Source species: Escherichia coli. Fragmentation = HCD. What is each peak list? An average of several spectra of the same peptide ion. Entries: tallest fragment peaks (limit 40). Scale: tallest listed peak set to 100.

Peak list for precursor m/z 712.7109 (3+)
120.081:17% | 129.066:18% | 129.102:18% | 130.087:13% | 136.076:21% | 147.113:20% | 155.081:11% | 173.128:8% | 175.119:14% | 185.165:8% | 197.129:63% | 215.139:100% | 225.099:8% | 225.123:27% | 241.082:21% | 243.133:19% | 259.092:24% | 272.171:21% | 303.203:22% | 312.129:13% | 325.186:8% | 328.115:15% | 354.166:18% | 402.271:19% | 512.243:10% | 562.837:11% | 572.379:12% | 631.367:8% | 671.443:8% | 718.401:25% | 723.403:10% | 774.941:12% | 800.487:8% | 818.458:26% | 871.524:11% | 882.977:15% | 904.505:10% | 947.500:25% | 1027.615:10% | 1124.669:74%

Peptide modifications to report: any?
No, nothing to report.

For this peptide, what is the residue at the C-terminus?
K, lysine.

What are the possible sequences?
EIEESISSHPGVAEVAVVGVK
Conf.: 0.99

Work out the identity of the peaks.
129.102 is y1-H2O+; 130.087 is y1-NH3+; 147.113 is y1+; 155.081 is internal PG; 215.139 is a2+; 225.099 is internal SH; 225.123 is b2-H2O+; 241.082 is internal EE-H2O; 243.133 is b2+; 259.092 is internal EE; 303.203 is y3+; 312.129 is internal SSH; 325.186 is internal PGVA; 354.166 is b3-H2O+; 402.271 is y4+; 562.837 is y12++; 572.379 is y6+; 631.367 is y13++; 671.443 is y7+; 718.401 is y15++; 774.941 is y16++; 800.487 is y8+; 818.458 is y17++; 871.524 is y9+; 882.977 is y18++; 947.500 is y19++; 1027.615 is y11+; 1124.669 is y12+

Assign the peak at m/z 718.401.
Identity of m/z 718.401: y15++ - the last 15 residues (SSHPGVAEVAVVGVK), charge 2+.